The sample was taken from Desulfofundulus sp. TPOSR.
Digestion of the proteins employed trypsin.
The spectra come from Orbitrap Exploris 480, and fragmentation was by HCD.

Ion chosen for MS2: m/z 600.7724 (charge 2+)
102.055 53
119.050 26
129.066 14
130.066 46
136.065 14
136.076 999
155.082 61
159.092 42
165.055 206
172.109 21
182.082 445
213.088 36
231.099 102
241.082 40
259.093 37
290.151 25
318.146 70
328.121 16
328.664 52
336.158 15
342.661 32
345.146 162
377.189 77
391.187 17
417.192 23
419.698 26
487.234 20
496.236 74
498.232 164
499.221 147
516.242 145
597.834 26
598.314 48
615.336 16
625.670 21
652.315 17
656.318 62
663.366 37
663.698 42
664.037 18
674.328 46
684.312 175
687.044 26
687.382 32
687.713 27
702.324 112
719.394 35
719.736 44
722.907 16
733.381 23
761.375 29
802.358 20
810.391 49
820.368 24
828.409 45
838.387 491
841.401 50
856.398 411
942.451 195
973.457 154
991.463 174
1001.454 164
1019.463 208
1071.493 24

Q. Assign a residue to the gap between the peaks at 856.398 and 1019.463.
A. The step is 163.065; tyrosine (Y) has residue mass 163.063 and matches it.

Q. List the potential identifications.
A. EETRWPGYY, very strong

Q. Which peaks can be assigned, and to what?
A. a1 = 102.055, Imm-Y = 136.076, PG internal = 155.082, Imm-W = 159.092, y1 = 182.082, a2 = 231.099, b2-18 = 241.082, b2 = 259.093, PGY internal = 318.146, b5-18^2 = 342.661, y2 = 345.146, b6-18^2 = 391.187, b7-18^2 = 419.698, b4-18 = 498.232, y4 = 499.221, b4 = 516.242, a5 = 674.328, b5-18 = 684.312, b5 = 702.324, a7 = 828.409, b7-18 = 838.387, y6 = 841.401, b7 = 856.398, y7 = 942.451, a8 = 991.463, b8-18 = 1001.454, b8 = 1019.463, y8 = 1071.493

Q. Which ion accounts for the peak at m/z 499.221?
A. At m/z 499.221 the ion is y4, which denotes the last 4 residues (PGYY), charge 1+.